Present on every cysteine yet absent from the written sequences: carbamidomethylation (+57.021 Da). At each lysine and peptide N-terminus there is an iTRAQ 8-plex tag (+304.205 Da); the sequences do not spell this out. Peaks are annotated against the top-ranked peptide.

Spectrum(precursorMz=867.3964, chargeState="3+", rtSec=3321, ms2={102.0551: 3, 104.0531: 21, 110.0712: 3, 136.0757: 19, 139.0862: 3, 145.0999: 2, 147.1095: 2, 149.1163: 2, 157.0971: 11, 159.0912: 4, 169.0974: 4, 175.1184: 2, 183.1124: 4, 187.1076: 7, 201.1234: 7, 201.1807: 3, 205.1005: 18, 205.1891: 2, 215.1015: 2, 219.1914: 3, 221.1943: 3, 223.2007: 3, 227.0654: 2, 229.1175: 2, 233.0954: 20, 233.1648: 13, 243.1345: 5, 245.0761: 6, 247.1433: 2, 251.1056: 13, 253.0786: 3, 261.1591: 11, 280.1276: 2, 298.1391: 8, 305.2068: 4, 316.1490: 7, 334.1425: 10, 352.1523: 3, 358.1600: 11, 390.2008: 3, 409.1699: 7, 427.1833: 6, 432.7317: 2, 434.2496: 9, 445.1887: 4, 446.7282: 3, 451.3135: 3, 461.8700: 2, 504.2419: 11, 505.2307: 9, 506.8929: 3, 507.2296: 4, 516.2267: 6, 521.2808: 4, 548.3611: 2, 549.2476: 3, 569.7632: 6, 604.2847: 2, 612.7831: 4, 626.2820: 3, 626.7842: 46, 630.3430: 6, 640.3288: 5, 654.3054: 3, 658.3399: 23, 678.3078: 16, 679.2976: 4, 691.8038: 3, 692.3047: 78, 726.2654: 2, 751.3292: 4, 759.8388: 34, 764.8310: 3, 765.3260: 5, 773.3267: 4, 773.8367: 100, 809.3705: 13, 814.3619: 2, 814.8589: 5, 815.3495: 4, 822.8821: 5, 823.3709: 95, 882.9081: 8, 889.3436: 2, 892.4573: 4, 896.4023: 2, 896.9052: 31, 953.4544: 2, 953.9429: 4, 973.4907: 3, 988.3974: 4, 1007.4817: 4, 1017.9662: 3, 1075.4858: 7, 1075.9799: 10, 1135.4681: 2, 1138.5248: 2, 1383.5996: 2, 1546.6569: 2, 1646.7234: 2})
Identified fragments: [(251.1056, "y2 +MT"), (352.1523, "y3 +T"), (434.2496, "b1 +E"), (521.2808, "b2 +S"), (658.3399, "b3 +H"), (892.4573, "b5 +PH"), (446.7282, "b5²⁺"), (1007.4817, "b6 +D"), (504.2419, "b6²⁺"), (1138.5248, "b7 +M"), (569.7632, "b7²⁺"), (626.7842, "b8²⁺ +N"), (1383.5996, "b9 +M"), (692.3047, "b9²⁺"), (1546.6569, "b10 +Y"), (773.8367, "b10²⁺"), (823.3709, "b11²⁺ +V"), (896.9052, "b12²⁺ +F"), (953.4544, "b13²⁺ +I"), (1017.9662, "b14²⁺ +E"), (1075.4858, "b15²⁺ +D"), (102.0551, "y1-H2O"), (233.0954, "y2-H2O"), (334.1425, "y3-H2O"), (640.3288, "b3-H2O"), (764.8310, "b10-H2O²⁺"), (765.3260, "b10-NH3²⁺"), (814.3619, "b11-H2O²⁺"), (814.8589, "b11-NH3²⁺"), (630.3430, "a3"), (183.1124, "int. VT-H2O"), (187.1076, "int. DV-CO"), (201.1234, "int. VT"), (215.1015, "int. DV"), (227.0654, "int. ED-H2O"), (233.1648, "int. FI-CO"), (243.1345, "int. IE"), (245.0761, "int. ED"), (247.1433, "int. VF"), (261.1591, "int. FI"), (298.1391, "int. DVT-H2O"), (316.1490, "int. DVT"), (358.1600, "int. IED"), (390.2008, "int. FIE"), (445.1887, "int. EDVT"), (505.2307, "int. FIED"), (726.2654, "int. PHDMNM"), (104.0531, "M immonium"), (110.0712, "H immonium"), (136.0757, "Y immonium"), (1075.9799, "b15²⁺ iso1")]
Best match: ESHPHDMNMYVFIEDVTMT (confidence 0.99)
PTMs: only the fixed ones | Bond coverage: 16 of 18 | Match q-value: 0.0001 | Order not shown by the fragments: P4-H5, M18-T19

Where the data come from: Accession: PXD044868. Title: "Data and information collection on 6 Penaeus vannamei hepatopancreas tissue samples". Biological source: Penaeus vannamei. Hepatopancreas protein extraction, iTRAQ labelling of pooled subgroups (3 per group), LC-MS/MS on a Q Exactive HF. Recorded for this sample: material: hepatopancreas; treatment: white spot syndrome virus infection; time: 12 h post infection. Protease used: trypsin. Measured on Q Exactive HF.